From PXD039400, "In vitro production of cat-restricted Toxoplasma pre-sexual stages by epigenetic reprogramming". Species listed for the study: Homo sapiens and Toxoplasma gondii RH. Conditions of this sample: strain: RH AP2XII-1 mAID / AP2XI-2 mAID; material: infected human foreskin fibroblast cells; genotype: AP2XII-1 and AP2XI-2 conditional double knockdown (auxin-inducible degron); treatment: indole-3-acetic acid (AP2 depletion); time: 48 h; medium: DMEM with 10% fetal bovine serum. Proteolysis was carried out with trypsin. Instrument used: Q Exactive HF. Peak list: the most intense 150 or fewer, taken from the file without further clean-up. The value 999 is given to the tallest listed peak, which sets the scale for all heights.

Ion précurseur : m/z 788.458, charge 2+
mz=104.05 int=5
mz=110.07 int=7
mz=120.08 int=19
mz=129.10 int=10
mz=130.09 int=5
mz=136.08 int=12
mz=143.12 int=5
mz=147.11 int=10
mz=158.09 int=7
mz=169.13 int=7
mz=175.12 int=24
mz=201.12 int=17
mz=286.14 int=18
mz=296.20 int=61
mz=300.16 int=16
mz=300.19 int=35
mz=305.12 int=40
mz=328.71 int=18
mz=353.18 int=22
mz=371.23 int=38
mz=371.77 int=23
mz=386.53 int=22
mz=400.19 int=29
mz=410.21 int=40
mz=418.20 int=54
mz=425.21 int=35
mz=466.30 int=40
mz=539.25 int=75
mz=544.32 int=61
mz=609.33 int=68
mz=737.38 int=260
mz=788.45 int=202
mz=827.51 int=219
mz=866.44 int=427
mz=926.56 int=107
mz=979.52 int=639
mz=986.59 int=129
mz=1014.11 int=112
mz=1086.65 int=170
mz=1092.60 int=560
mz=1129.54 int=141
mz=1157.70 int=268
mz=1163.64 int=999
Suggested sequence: ISLVALIEQLASYR
Conf.: 99%
Other candidates: -
Mods: none; Chemical formula: C72H122N18O21; Calculated mass: 1574.9032 Da; Matched intensity: 64%; Precursor neutral mass: 1574.901 Da
Fragment matches:
m/z 175.12: y1 +R
m/z 425.21: y3 +SY
m/z 609.33: y5 +LA
m/z 737.38: y6 +Q
m/z 866.44: y7 +E
m/z 979.52: y8 +I
m/z 1092.60: y9 +L
m/z 1163.64: y10 +A
m/z 201.12: b2 +IS
m/z 158.09: y1-NH3
m/z 296.20: b3-H2O
m/z 466.30: b5-H2O
m/z 300.19: internal SLV
m/z 371.23: internal SLVA
m/z 136.08: Imm-Y